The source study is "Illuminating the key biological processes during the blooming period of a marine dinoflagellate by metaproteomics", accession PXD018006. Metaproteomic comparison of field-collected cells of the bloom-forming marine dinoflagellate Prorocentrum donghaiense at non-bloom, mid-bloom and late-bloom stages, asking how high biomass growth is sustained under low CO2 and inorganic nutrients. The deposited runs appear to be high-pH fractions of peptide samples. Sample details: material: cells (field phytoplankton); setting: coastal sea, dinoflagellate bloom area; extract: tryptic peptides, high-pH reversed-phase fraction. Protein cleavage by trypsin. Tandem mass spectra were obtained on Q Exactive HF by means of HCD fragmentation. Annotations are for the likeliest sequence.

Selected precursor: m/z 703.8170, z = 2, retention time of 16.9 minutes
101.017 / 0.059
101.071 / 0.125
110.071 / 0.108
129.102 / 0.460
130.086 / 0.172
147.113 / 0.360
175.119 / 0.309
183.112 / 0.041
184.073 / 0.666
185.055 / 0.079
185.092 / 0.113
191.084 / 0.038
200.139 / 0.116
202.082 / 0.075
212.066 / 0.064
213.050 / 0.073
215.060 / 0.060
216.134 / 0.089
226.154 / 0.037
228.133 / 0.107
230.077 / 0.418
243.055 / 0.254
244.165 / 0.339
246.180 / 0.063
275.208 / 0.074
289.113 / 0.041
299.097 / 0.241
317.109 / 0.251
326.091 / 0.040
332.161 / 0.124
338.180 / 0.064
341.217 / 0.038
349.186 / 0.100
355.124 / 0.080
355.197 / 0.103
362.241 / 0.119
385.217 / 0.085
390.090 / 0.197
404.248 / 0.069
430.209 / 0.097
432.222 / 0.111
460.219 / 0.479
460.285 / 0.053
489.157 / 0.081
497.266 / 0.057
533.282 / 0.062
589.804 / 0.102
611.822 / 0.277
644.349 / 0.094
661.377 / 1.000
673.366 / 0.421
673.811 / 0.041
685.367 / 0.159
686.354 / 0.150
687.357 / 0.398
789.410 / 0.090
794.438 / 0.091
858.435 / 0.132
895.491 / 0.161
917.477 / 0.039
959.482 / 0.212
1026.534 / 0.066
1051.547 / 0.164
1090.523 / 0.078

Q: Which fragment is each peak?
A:
y1-H2O: 129.10
y1-NH3: 130.09
y1: 147.11
a2: 202.08
b2-H2O: 212.07
b2-NH3: 213.05
b2: 230.08
y2: 275.21
a3: 289.11
b3-H2O: 299.10
b3: 317.11
y3: 362.24
y7-CH4SO: 794.44
y7: 858.44
y8-CH4SO: 895.49
y8: 959.48
y9-CH4SO: 1026.53
y9: 1090.52

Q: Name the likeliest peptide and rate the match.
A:
1) DNSMTSYM(ox)VSKK 99%